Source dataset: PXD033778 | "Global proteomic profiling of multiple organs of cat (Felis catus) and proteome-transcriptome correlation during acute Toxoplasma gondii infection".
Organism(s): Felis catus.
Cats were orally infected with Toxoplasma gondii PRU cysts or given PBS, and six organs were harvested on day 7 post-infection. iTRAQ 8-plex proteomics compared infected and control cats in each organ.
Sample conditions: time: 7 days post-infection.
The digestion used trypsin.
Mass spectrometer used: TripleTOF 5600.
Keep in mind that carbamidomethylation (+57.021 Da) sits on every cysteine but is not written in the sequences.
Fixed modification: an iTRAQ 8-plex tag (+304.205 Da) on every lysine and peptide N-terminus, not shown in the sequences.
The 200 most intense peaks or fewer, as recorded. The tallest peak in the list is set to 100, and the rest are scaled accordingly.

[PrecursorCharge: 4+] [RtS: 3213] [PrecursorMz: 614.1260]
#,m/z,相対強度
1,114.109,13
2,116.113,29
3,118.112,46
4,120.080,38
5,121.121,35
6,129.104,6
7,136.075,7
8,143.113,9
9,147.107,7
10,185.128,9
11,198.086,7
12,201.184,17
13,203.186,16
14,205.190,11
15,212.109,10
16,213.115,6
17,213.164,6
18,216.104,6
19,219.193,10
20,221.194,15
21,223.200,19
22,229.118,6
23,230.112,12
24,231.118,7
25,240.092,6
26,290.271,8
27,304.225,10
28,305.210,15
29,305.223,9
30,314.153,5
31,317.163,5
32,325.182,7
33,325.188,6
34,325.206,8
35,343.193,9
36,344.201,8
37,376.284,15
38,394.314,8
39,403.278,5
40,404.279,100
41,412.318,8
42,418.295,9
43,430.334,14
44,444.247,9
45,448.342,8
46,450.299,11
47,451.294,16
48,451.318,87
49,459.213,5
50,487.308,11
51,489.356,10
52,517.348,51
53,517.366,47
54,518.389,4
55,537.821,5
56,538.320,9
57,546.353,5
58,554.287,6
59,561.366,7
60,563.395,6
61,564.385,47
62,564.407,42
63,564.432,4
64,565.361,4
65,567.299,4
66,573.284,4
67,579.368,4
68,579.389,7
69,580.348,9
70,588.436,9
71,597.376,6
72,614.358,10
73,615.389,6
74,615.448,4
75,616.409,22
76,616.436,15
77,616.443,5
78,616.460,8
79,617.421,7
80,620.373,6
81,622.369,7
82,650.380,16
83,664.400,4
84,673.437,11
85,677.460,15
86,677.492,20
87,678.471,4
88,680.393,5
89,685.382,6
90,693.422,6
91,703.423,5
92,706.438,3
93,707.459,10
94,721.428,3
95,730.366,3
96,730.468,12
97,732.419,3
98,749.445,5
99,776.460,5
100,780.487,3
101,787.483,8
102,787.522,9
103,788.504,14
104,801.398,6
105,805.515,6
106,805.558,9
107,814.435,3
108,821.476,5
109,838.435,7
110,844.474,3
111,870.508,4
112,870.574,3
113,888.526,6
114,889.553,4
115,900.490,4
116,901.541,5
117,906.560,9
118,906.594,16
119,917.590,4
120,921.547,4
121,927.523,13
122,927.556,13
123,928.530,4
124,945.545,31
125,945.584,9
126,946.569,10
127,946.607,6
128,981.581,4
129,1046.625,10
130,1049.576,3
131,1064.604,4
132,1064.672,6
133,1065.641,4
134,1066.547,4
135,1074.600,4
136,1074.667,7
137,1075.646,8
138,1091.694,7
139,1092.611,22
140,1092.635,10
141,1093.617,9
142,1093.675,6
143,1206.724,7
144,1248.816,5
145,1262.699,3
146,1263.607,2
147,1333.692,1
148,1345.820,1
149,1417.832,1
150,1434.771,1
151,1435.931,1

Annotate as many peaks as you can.
451.318 (y1) | 564.407 (y2) | 677.492 (y3) | 805.558 (y4) | 403.278 (y4^2+) | 906.594 (y5) | 404.279 (b1) | 517.366 (b2) | 616.436 (b3) | 730.468 (b5) | 787.483 (b6) | 945.584 (b8) | 1092.635 (b9) | 788.504 (y4-17) | 889.553 (y5-17) | 927.556 (b8-18) | 376.284 (a1) | 588.436 (a3) | 114.109 (tag reporter) | 116.113 (tag reporter) | 118.112 (tag reporter) | 121.121 (tag reporter)

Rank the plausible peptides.
VLVGGGTGFIGTALTQLLK
How sure: 99%
Other candidates: nothing close